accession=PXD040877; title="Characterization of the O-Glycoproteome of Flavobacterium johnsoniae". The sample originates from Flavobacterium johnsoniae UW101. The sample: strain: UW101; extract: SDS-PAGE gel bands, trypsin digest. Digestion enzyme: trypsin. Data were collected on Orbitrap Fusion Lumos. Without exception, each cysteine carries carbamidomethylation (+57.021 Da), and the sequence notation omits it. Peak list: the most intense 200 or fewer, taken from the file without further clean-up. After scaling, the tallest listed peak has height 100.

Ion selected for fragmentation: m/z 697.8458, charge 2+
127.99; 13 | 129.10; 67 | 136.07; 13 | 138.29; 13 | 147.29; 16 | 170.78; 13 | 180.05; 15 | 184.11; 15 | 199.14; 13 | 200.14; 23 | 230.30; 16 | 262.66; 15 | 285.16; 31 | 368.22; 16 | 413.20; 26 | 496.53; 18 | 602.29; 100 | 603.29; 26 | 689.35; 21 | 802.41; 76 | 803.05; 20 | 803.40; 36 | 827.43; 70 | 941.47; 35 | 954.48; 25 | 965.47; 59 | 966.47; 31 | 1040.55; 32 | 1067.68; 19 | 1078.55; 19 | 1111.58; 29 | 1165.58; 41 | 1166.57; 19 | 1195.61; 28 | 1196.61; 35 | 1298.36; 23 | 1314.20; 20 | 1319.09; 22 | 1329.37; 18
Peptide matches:
1. QTSLYSIPNESR	0.90
Modified residues: none | Precursor mass error: -4.8 ppm | Bond coverage: 5 of 11 | Protein's organism: Flavobacterium johnsoniae | Measured neutral mass: 1393.677 Da | Order not fixed by the main ion series: Q1-T2, S6-I7, P8-R12
Peak labels: imm. Y at 136.07 | b4-NH3 at 413.20 | y5 at 602.29 | y5 isotope at 603.29 | y7 at 802.41 | y7 isotope at 803.40 | y8 at 965.47 | y8 isotope at 966.47 | y9 at 1078.55 | y10 at 1165.58 | y10 isotope at 1166.57